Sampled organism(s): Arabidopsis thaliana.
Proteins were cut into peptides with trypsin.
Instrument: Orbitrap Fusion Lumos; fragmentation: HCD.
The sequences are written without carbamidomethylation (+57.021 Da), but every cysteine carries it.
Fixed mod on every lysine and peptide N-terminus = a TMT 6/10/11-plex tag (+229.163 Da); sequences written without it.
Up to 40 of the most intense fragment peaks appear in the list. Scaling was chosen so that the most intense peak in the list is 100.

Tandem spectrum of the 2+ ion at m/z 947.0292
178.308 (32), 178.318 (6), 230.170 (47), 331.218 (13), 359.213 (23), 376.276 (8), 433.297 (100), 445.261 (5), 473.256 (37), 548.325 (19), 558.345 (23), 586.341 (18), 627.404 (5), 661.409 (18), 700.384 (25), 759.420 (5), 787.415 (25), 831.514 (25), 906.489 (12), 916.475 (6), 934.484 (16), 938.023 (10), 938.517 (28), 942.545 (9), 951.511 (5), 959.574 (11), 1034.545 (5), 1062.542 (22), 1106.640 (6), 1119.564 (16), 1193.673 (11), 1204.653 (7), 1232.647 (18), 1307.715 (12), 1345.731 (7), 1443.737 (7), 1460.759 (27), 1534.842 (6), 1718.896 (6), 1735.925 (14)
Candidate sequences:
#1 ENINSFQGLLDGK - 99%
Mods: only the fixed ones; Molecular formula: C78[13C]8H139N19[15N]2O26; Mass error: +1.5 ppm; Intensity explained: 90%; Cleavages seen: 12 of 12; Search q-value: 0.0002; Neutral mass: 1892.044 Da
Identified fragments: 230.170 intact tag, 331.218 a1+, 359.213 b1+, 376.276 y1+, 433.297 y2+, 445.261 a2+, 473.256 b2+, 548.325 y3+, 558.345 a3+, 586.341 b3+, 661.409 y4+, 700.384 b4+, 759.420 a5+, 787.415 b5+, 831.514 y6+, 906.489 a6+, 916.475 b6-H2O+, 934.484 b6+, 938.023 p-H2O++, 938.517 p-NH3++, 942.545 y7-NH3+, 959.574 y7+, 1034.545 a7+, 1062.542 b7+, 1106.640 y8+, 1119.564 b8+, 1193.673 y9+, 1204.653 a9+, 1232.647 b9+, 1307.715 y10+, 1345.731 b10+, 1443.737 b11-NH3+, 1460.759 b11+, 1534.842 y12+